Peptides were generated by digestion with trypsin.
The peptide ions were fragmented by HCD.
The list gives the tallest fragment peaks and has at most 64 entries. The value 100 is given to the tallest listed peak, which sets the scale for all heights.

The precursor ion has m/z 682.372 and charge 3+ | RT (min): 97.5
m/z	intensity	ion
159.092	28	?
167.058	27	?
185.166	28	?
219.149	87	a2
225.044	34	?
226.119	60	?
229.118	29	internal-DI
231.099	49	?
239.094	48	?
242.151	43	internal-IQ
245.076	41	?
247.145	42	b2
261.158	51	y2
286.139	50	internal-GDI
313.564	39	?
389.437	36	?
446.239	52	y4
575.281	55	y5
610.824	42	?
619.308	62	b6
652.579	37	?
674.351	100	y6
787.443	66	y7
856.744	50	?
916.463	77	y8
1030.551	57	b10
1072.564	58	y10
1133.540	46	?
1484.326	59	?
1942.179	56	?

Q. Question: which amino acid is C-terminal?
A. Lysine, written K.

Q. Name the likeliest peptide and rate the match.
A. VFSGDIIQLGVEIVENANK
Confidence: secure

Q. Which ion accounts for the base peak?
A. The signal at m/z 674.351 corresponds to y6, namely the last 6 residues (VENANK), charge 1+.